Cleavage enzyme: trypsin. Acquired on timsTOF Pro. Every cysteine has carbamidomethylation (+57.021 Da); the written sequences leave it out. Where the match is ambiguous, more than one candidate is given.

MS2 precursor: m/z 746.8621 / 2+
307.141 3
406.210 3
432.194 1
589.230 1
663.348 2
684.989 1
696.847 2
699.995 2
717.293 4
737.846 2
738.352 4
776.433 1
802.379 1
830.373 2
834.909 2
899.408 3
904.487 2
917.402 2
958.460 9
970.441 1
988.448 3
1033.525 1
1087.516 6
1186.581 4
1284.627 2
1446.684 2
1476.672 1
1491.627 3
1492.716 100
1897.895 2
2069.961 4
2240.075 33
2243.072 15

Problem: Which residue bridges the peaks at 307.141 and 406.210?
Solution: For a gap of 99.069, the match is valine (V), with residue mass 99.068.

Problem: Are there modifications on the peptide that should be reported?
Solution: Yes, record cyclisation to pyroglutamate on the N-terminus.

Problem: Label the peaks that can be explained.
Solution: 307.141 (y2), 406.210 (y3), 663.348 (y6), 776.433 (y7), 904.487 (y8), 1033.525 (y9), 1284.627 (y11), 589.230 (b5), 717.293 (b6), 830.373 (b7), 917.402 (b8), 988.448 (b9), 1087.516 (b10), 1186.581 (b11), 899.408 (b8-18), 970.441 (b9-18), 802.379 (a7), 737.846 (parent-18(2+)), 738.352 (parent-17(2+)), 1492.716 (parent)

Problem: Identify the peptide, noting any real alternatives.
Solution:
  (pyro)-QPNHEQLSAVVCK, probability 0.99

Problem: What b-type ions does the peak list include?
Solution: b5, b6, b7, b8, b9, b10 and b11.

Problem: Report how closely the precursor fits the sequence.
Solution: The m/z calculates to 746.8643, so the error is -2.9 ppm.

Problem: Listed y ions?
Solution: y2, y3, y6, y7, y8, y9 and y11.